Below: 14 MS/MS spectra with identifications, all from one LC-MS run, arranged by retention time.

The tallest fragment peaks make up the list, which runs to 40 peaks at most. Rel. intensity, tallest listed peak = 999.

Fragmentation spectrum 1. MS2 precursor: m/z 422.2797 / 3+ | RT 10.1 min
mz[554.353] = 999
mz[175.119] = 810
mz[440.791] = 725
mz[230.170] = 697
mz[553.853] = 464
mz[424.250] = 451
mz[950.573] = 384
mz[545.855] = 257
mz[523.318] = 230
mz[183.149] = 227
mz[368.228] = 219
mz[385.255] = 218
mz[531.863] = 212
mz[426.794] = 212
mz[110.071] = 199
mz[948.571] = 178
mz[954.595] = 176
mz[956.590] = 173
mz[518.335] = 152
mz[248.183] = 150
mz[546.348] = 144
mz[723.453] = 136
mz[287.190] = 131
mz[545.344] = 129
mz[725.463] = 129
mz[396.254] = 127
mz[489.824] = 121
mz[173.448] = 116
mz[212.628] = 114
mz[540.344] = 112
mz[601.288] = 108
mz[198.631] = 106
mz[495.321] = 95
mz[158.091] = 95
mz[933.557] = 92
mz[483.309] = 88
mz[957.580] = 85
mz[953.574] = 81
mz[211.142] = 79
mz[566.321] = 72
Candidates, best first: {"(tmt)-GHVK(tmt)PIR": "95%"}
Precursor error: -0.7 ppm; Residues the ladder does not order: P5-I6
Labelled peaks:
mz,ion
175.119,y1
385.255,y3
489.824,y6++
287.190,b1
424.250,b2
212.628,b2++
523.318,b3
440.791,b4++
545.855,b6++
158.091,y1-NH3
368.228,y3-NH3
396.254,a2
495.321,a3
183.149,internal-PI-CO
211.142,internal-PI
110.071,H immonium
230.170,cleaved tag

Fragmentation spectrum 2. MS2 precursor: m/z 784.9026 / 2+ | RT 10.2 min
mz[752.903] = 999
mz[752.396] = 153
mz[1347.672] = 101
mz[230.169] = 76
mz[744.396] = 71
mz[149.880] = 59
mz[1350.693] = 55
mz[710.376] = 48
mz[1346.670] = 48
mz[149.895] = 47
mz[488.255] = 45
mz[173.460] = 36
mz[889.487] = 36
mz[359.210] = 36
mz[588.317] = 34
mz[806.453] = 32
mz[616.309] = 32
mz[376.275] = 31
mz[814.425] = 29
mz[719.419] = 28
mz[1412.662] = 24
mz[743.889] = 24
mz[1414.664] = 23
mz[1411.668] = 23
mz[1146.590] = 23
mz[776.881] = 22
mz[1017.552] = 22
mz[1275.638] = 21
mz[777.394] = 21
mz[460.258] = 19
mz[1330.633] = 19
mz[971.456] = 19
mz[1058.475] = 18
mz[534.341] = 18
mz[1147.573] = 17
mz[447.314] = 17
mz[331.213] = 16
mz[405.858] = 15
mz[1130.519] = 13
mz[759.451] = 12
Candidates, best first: {"(tmt)-EEQM(ox)SGQSAK(tmt)": "90%"}
Precursor error: -0.7 ppm; Residues the ladder does not order: G6-Q7
Labelled peaks:
mz,ion
376.275,y1
447.314,y2
534.341,y3
719.419,y5
806.453,y6
359.210,b1
488.255,b2
616.309,b3
889.487,y7-CH4SO
1017.552,y8-CH4SO
1146.590,y9-CH4SO
971.456,b7-CH4SO
331.213,a1
460.258,a2
588.317,a3
752.903,precursor-CH4SO++
230.169,cleaved tag

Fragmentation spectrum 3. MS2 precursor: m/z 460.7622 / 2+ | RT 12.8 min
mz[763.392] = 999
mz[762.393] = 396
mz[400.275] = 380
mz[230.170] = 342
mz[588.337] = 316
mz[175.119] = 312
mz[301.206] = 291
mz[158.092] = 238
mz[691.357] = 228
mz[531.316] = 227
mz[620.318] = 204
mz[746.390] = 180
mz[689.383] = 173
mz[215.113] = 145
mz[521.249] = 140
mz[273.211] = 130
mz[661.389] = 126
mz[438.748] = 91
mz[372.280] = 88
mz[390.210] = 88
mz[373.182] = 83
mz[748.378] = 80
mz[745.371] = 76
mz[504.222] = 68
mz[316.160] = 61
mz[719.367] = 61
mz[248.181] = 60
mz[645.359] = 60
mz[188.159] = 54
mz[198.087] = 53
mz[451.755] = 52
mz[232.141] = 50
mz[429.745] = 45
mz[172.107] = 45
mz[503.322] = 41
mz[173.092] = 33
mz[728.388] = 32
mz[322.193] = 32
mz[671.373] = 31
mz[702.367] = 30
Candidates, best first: {"(tmt)-AVMGTGR": "99%"}
Precursor error: -1.5 ppm; Residues the ladder does not order: none
Labelled peaks:
mz,ion
175.119,y1
232.141,y2
390.210,y4
521.249,y5
620.318,y6
301.206,b1
400.275,b2
531.316,b3
588.337,b4
689.383,b5
158.092,y1-NH3
215.113,y2-NH3
316.160,y3-NH3
373.182,y4-NH3
504.222,y5-NH3
671.373,b5-H2O
273.211,a1
372.280,a2
503.322,a3
661.389,a5
451.755,precursor-H2O++
230.170,cleaved tag

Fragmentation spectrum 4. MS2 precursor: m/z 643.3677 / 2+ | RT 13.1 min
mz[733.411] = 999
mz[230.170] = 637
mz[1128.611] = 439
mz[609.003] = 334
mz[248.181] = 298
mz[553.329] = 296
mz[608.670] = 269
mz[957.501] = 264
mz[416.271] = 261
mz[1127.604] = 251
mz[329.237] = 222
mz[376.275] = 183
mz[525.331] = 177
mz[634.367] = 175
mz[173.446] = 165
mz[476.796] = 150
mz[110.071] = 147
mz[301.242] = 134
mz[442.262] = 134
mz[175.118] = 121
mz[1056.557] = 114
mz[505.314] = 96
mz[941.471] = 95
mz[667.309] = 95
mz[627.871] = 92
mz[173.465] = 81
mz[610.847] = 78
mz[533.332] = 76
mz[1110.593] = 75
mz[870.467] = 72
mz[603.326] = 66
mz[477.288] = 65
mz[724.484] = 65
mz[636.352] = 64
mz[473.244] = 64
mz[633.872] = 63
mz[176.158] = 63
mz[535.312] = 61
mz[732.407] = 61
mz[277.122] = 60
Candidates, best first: {"(tmt)-VSHPMEK(tmt)": "99%"}
Precursor error: -4.5 ppm; Residues the ladder does not order: none
Labelled peaks:
mz,ion
376.275,y1
505.314,y2
636.352,y3
733.411,y4
870.467,y5
957.501,y6
329.237,b1
416.271,b2
553.329,b3
535.312,b3-H2O
301.242,a1
525.331,a3
634.367,precursor-H2O++
110.071,H immonium
230.170,cleaved tag

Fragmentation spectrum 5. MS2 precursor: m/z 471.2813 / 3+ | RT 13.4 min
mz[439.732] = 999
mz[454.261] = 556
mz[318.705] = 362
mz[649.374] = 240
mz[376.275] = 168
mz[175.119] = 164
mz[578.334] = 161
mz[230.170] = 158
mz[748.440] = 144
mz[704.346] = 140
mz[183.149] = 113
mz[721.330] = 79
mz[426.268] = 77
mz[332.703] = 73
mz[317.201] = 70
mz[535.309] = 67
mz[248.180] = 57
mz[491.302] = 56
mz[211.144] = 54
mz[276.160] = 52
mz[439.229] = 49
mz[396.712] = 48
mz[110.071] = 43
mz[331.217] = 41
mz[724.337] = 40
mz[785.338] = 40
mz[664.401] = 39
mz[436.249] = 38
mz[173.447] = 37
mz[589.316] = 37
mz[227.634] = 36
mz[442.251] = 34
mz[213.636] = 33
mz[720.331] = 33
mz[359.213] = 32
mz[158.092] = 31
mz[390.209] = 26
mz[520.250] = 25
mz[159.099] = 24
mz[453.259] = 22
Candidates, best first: {"(tmt)-SHPLVASDK(tmt)": "99%"}
Precursor error: -1.1 ppm; Residues the ladder does not order: none
Labelled peaks:
mz,ion
376.275,y1
491.302,y2
578.334,y3
649.374,y4
748.440,y5
317.201,b1
454.261,b2
227.634,b2++
276.160,b3++
664.401,b4
332.703,b4++
436.249,b2-H2O
426.268,a2
110.071,H immonium
230.170,cleaved tag

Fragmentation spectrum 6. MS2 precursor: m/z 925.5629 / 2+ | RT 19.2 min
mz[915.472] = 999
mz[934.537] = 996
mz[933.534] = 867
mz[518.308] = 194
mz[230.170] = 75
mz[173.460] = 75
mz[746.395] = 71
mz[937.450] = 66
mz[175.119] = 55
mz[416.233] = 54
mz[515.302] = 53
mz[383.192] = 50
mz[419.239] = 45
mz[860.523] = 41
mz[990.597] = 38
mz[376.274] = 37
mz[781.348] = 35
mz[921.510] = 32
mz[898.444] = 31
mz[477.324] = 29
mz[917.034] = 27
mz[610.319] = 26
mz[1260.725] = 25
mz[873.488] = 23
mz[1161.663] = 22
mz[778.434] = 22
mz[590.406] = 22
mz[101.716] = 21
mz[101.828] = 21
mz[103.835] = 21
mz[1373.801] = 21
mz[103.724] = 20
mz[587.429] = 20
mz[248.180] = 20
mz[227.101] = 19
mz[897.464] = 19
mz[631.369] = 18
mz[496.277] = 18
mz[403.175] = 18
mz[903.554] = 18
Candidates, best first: {"(tmt)-K(tmt)SADETAVLTK(tmt)": "90%"}
Precursor error: -0.9 ppm; Residues the ladder does not order: S2-D4, E5-A7
Labelled peaks:
mz,ion
376.274,y1
477.324,y2
590.406,y3
990.597,y7
587.429,b1
860.523,b4
1161.663,b7
1260.725,b8
1373.801,b9
917.034,precursor-NH3++
230.170,cleaved tag

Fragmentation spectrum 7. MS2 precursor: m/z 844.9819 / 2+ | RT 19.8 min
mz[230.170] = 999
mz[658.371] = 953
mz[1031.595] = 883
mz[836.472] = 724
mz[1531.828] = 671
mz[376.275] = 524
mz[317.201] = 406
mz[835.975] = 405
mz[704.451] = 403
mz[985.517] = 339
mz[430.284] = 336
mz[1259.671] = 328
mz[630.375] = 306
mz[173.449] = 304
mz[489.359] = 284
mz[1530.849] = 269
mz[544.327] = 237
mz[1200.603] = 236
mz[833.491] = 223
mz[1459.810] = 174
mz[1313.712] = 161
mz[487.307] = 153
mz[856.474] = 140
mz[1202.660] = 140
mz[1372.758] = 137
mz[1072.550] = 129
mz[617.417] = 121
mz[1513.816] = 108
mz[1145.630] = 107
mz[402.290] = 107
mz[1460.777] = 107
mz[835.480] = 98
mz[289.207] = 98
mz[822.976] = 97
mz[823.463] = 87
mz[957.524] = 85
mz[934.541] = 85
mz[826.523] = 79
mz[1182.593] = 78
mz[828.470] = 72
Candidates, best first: {"(tmt)-SLGGNPTESQLK(tmt)": "99%"}
Precursor error: -1.1 ppm; Residues the ladder does not order: none
Labelled peaks:
mz,ion
376.275,y1
489.359,y2
617.417,y3
704.451,y4
833.491,y5
934.541,y6
1031.595,y7
1145.630,y8
1202.660,y9
1259.671,y10
1372.758,y11
317.201,b1
430.284,b2
487.307,b3
544.327,b4
658.371,b5
856.474,b7
985.517,b8
1072.550,b9
1200.603,b10
1182.593,b10-H2O
289.207,a1
402.290,a2
630.375,a5
957.524,a8
835.975,precursor-H2O++
836.472,precursor-NH3++
230.170,cleaved tag

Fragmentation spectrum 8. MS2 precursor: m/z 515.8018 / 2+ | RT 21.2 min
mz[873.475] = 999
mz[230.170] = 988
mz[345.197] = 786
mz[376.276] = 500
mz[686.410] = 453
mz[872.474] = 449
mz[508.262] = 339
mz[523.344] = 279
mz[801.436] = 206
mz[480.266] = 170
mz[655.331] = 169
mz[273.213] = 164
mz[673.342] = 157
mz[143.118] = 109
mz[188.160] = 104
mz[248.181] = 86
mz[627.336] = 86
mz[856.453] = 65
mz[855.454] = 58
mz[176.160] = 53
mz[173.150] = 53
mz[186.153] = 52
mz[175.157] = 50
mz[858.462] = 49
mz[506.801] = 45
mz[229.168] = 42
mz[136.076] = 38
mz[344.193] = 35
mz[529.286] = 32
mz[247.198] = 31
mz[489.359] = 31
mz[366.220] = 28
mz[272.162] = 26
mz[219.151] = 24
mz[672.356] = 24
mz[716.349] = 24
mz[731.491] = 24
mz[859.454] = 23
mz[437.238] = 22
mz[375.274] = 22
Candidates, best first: {"(ac)-AGEELLK(tmt)": "90%"}
Precursor error: -1.8 ppm; Residues the ladder does not order: A1-E3, E4-L5
Labelled peaks:
mz,ion
376.276,y1
489.359,y2
731.491,y4
655.331,b6
627.336,a6
506.801,precursor-H2O++
230.170,cleaved tag

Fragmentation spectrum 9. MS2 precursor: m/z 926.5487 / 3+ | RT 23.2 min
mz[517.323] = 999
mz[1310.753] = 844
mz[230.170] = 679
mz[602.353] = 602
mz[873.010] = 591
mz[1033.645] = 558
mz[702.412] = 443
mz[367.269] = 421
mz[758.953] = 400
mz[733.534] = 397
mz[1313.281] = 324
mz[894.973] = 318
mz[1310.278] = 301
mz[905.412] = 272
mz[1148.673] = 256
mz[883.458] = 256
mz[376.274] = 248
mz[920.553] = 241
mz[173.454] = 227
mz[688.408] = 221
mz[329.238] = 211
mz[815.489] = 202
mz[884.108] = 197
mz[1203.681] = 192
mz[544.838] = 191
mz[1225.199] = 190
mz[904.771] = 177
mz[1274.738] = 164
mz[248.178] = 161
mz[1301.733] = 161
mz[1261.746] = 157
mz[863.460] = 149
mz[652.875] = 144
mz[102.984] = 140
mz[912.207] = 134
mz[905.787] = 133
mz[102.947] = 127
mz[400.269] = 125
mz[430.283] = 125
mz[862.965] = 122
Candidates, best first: {"(tmt)-VTVSK(tmt)DDTVILDGAGDK(tmt)K(tmt)": "99%"}
Precursor error: -4.1 ppm; Residues the ladder does not order: V3-D6, G13-D16
Labelled peaks:
mz,ion
376.274,y1
733.534,y2
367.269,y2++
1033.645,y6
517.323,y6++
1148.673,y7
1261.746,y8
1225.199,y17++
329.238,b1
430.283,b2
544.838,b6++
1203.681,b7
602.353,b7++
652.875,b8++
702.412,b9++
758.953,b10++
815.489,b11++
873.010,b12++
920.553,precursor-H2O+++
230.170,cleaved tag

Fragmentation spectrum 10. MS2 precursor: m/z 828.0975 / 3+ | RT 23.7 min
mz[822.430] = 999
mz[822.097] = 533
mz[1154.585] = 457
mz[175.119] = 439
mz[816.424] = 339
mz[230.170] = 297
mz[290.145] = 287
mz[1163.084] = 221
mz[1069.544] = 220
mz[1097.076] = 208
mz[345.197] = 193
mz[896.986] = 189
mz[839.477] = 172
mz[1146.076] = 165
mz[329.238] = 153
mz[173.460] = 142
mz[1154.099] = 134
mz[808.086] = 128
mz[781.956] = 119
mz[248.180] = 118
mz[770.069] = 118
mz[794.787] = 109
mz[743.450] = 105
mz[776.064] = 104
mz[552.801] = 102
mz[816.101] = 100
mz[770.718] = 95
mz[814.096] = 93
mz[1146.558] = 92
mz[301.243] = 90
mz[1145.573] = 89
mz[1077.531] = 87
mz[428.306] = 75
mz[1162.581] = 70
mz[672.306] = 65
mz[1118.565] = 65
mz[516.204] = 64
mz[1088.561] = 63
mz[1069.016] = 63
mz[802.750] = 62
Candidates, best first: {"(tmt)-VVSVEYALK(tmt)DDDERDDR": "99%"}
Precursor error: -1.9 ppm; Residues the ladder does not order: S3-E5, Y6-D10, E13-D15
Labelled peaks:
mz,ion
175.119,y1
290.145,y2
1077.531,y16++
329.238,b1
428.306,b2
743.450,b5
781.956,b10++
839.477,b11++
896.986,b12++
1097.076,b15++
1154.585,b16++
672.306,y5-H2O
1069.016,y16-NH3++
1088.561,b15-NH3++
1145.573,b16-H2O++
1146.076,b16-NH3++
301.243,a1
822.097,precursor-H2O+++
822.430,precursor-NH3+++
516.204,internal-DDER
230.170,cleaved tag

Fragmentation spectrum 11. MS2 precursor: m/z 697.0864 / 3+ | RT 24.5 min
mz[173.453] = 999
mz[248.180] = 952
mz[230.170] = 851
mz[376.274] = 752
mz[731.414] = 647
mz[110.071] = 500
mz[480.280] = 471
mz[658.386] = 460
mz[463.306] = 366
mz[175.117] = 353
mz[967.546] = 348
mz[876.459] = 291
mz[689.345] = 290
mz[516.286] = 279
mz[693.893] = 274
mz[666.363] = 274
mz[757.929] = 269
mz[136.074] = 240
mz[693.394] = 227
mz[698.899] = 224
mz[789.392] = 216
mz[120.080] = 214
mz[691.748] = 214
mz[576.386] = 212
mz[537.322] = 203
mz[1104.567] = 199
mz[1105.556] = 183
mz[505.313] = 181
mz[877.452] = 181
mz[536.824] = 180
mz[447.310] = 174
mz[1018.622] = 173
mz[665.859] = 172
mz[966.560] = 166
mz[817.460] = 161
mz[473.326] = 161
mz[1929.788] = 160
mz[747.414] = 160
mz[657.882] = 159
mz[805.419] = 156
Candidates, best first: {"(tmt)-DK(tmt)QEILEAQLSK(tmt)": "99%"}
Precursor error: -1.2 ppm; Residues the ladder does not order: D1-E4, L6-E7
Labelled peaks:
mz,ion
376.274,y1
463.306,y2
576.386,y3
480.280,b4++
536.824,b5++
657.882,b7++
693.394,b8++
230.170,cleaved tag
537.322,b5++ iso1
693.893,b8++ iso1

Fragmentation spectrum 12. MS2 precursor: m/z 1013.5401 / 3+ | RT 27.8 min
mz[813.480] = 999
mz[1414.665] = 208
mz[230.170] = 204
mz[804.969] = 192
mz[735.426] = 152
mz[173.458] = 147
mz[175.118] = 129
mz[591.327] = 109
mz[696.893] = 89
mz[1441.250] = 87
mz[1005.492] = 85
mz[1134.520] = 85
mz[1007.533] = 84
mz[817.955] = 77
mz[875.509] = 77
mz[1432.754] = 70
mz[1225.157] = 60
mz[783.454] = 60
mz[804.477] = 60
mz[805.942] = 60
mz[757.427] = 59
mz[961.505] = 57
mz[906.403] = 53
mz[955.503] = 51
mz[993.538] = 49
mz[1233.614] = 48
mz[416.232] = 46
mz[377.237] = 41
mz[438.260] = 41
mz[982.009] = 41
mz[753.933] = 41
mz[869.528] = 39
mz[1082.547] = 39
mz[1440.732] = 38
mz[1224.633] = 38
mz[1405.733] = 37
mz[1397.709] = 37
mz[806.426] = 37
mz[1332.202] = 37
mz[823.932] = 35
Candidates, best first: {"(tmt)-FVDISK(tmt)EDLELGDEDEVK(tmt)DR": "90%"}
Precursor error: -2.6 ppm; Residues the ladder does not order: V2-D3, I4-D8, L9-E10, L11-D15, E16-D19
Labelled peaks:
mz,ion
175.118,y1
875.509,y5
438.260,y5++
823.932,y12++
1224.633,y17++
377.237,b1
591.327,b3
696.893,b8++
817.955,b10++
1082.547,b15++
1432.754,b19++
1007.533,precursor-H2O+++
230.170,cleaved tag

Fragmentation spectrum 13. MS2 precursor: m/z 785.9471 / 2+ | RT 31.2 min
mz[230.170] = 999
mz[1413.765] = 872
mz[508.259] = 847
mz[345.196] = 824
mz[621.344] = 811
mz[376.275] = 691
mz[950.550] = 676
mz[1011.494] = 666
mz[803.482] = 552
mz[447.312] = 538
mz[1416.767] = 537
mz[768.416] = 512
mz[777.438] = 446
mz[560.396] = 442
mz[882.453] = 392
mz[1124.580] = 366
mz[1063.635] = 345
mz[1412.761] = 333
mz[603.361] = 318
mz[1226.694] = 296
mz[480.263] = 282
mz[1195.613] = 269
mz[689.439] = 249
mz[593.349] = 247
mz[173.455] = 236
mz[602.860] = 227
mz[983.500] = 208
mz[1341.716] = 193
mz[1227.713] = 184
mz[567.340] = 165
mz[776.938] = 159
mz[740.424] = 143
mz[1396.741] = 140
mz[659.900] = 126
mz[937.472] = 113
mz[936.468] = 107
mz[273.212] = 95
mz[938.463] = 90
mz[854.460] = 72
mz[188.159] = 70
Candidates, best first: {"(tmt)-DYLFNELAK(tmt)": "99%"}
Precursor error: -0.8 ppm; Residues the ladder does not order: none
Labelled peaks:
mz,ion
376.275,y1
447.312,y2
560.396,y3
689.439,y4
803.482,y5
950.550,y6
1063.635,y7
1226.694,y8
345.196,b1
508.259,b2
621.344,b3
768.416,b4
882.453,b5
1011.494,b6
1124.580,b7
1195.613,b8
480.263,a2
593.349,a3
854.460,a5
983.500,a6
776.938,precursor-H2O++
777.438,precursor-NH3++
230.170,cleaved tag

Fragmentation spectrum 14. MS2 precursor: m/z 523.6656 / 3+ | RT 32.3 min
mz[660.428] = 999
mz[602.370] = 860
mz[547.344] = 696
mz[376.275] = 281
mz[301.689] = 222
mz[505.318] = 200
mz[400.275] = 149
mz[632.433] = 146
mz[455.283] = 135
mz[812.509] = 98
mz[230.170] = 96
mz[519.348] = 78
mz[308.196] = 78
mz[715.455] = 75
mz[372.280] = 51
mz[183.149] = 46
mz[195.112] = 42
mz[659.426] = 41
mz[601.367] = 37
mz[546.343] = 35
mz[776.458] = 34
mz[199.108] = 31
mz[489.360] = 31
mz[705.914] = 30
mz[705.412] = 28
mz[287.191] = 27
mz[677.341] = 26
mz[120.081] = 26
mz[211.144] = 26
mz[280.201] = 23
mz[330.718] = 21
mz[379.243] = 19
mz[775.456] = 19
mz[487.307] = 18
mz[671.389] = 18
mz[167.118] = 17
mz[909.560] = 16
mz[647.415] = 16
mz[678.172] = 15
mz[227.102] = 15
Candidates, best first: {"(tmt)-GIFIPPLPEK(tmt)": "99%"}
Precursor error: +0.4 ppm; Residues the ladder does not order: none
Labelled peaks:
mz,ion
376.275,y1
505.318,y2
602.370,y3
301.689,y3++
715.455,y4
812.509,y5
909.560,y6
455.283,y6++
287.191,b1
400.275,b2
547.344,b3
660.428,b4
487.307,y2-H2O
372.280,a2
519.348,a3
632.433,a4
167.118,internal-PP-CO
183.149,internal-IP-CO
195.112,internal-PP
199.108,internal-PE-CO
211.144,internal-IP
227.102,internal-PE
308.196,internal-IPP
120.081,F immonium
230.170,cleaved tag

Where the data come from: Taxon: Arabidopsis thaliana. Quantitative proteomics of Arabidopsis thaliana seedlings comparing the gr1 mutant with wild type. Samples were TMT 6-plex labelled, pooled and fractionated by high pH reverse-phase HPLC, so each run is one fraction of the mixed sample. Sample details: material: seedling. Protease used: trypsin. MS/MS on Q Exactive, fragmentation by HCD.